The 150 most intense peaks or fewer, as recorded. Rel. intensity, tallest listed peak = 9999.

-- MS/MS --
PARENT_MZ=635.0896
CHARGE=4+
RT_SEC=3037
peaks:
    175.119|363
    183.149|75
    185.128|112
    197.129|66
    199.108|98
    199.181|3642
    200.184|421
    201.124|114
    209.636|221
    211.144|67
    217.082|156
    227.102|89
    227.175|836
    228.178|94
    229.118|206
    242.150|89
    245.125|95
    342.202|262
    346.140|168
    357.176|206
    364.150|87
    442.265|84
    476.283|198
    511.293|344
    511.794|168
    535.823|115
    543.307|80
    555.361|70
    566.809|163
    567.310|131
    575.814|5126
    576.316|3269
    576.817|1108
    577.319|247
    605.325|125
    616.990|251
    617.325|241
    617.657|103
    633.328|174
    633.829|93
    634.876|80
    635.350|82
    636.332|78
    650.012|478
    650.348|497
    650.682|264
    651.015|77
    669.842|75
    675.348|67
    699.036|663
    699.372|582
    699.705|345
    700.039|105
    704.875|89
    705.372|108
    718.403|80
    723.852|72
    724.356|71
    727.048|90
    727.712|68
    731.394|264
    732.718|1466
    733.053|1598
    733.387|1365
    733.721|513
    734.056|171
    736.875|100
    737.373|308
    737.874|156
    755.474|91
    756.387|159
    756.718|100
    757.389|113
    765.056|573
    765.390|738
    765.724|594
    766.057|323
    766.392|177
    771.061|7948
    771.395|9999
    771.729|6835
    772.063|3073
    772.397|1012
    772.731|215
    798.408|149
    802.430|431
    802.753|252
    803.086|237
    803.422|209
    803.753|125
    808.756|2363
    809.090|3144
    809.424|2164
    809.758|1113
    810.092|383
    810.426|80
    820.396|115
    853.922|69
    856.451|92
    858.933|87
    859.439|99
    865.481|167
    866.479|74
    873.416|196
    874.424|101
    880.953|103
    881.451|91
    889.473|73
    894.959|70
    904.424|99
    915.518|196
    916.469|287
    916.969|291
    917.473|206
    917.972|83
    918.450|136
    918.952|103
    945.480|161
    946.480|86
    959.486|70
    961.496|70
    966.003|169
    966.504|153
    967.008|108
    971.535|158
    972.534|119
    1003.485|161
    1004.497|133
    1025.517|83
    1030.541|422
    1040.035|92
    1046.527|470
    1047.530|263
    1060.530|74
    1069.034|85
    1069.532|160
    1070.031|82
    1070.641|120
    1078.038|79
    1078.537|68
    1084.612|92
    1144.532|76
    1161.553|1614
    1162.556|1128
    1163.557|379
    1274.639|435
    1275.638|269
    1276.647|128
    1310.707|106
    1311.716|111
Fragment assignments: y19^3 M+1 at 771.40, y19^3 at 771.06, y19^3 M+2 at 771.73, y9^2 at 575.81, a2 at 199.18, y9^2 M+1 at 576.32, y20^3 M+1 at 809.09, y19^3 M+3 at 772.06, y20^3 at 808.76, y20^3 M+2 at 809.42, y18^3 M+1 at 733.05, y18^3 at 732.72, y18^3 M+2 at 733.39, y20^3 M+3 at 809.76, y9^2 M+2 at 576.82, b2 at 227.18, y17^3 at 699.04, y17^3 M+1 at 699.37, y18^3 M+3 at 733.72, y16^3 M+1 at 650.35, y16^3 at 650.01, a2 M+1 at 200.18, y1 at 175.12, y17^3 M+2 at 699.71, y8^2 at 511.29, y15-17^2 M+1 at 916.97, y15-17^2 at 916.47, y16^3 M+2 at 650.68, b3 at 342.20, y15^3 at 616.99, y9^2 M+3 at 577.32, y15^3 M+1 at 617.33, y15-17^2 M+2 at 917.47, internal-ID at 229.12, y4 at 476.28, y10^2 at 633.33, y16-17^2 at 966.00, y8^2 M+1 at 511.79, internal-DTF-18 at 346.14, y7 at 865.48, y9-18^2 at 566.81, internal-DT at 217.08, y16-17^2 M+1 at 966.50, y9-18^2 M+1 at 567.31, y5 at 605.33, internal-LS at 201.12, y16-17^2 M+2 at 967.01, y17^3 M+3 at 700.04, y14-17^2 at 880.95, y15^3 M+2 at 617.66, y2-17 at 245.13, b2 M+1 at 228.18, y10^2 M+1 at 633.83, b8-18 at 856.45, y14-17^2 M+1 at 881.45, internal-DTF at 364.15, y15-17^2 M+3 at 917.97, y6 at 718.40, y16^3 M+3 at 651.02, y7 M+1 at 866.48
Suggested sequence: IIDTFVANRIEDERFIETLSR
Posterior probability: 99%
Close rivals: none close
Modifications: none
Precursor mass error: +0.3 ppm
Order not fixed by the main ion series: A7-E11, T18-S20

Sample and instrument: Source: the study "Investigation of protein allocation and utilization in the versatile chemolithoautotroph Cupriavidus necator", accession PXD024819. Sample species: Cupriavidus necator H16. The sample: strain: H16 (DSM 428); genome: GCA_000009285.2; material: whole cells; setting: chemostat steady state; medium: minimal medium, ammonium limitation (fructose carbon source); dilution rate: 0.25 per hour. Digested with trypsin. For these measurements the instrument was Q Exactive HF and fragmentation was done by HCD.